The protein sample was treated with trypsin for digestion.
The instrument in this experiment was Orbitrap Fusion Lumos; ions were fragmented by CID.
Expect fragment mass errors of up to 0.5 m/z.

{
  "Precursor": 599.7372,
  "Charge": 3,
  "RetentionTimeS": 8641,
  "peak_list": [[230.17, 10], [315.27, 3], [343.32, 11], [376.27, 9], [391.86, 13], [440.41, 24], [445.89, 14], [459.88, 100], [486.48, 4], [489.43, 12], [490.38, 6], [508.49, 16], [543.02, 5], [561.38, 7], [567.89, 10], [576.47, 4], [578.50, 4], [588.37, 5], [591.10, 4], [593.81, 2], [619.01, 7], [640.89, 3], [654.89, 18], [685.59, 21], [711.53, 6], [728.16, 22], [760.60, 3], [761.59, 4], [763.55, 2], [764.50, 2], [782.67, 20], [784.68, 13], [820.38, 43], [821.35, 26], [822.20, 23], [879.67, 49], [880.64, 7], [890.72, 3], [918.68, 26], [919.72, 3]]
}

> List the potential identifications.
(tmt)-LFAK(tmt)PPPVIK(tmt)
ID confidence: firm, 99%

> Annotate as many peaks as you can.
b4^2 459.88 | y6 879.67 | b4 918.68 | y6^2 440.41 | y9^2 728.16 | y4 685.59 | y5 782.67 | b8^2 or y8^2 654.89 | b5^2 508.49 | y5^2 391.86 | y2 489.43 | b1 343.32 | y1 376.27 | y6 iso1 880.64 | y7^2 619.01 | b3 561.38 | b9^2 711.53 | y3 588.37 | a4 890.72 | a1 315.27 | b4 iso1 919.72 | precursor-18^3 593.81

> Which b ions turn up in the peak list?
b1, b3, b4, b5 and b9.

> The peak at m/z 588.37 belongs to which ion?
The signal at m/z 588.37 is annotated y3: the last 3 residues (VIK), charge 1+.

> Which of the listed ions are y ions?
y1, y2, y3, y4, y5, y6, y7 and y9.

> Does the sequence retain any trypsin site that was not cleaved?
No.